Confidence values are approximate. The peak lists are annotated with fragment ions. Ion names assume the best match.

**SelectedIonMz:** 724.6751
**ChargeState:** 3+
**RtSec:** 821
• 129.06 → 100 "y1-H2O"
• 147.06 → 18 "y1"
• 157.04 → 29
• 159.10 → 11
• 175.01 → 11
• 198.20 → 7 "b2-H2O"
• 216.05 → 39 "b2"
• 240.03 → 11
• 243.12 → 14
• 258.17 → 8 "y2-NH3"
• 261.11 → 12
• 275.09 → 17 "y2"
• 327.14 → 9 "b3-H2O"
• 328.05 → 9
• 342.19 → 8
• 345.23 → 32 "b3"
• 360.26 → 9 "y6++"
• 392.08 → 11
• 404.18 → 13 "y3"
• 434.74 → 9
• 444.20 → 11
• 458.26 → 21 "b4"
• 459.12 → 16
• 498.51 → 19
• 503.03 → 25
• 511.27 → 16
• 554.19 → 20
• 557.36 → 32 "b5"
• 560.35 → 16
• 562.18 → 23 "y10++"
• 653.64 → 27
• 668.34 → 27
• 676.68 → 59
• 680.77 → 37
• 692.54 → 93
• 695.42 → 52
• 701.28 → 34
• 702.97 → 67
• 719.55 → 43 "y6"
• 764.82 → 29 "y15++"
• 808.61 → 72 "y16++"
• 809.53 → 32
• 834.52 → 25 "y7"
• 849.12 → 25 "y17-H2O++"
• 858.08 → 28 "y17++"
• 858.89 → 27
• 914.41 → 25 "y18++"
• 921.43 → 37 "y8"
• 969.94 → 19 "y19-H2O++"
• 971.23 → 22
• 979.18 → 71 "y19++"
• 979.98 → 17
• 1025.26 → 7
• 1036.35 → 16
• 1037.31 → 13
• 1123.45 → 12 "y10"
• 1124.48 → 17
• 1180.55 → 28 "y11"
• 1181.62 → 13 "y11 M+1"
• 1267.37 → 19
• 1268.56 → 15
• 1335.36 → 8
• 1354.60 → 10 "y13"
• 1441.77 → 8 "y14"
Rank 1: SKELVSSSSSGSDSDSEVEKK
Estimated confidence: high
Elemental formula: C86H146N24O41 | Share of listed intensity explained: 48% | Taxon: Mus musculus | Observed mass: 2171.003 Da | Order not fixed by the main ion series: S1-K2, S12-D13, S16-V18

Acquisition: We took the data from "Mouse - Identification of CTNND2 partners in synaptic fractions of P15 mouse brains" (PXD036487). Sample organism: Mus musculus. Sample details: strain: Swiss; material: brain synaptic membrane fraction; time: postnatal day 15. Proteins were cut into peptides with trypsin. Mass spectrometer Orbitrap Fusion, fragmentation HCD. Fragment m/z values are accurate only to about 0.5.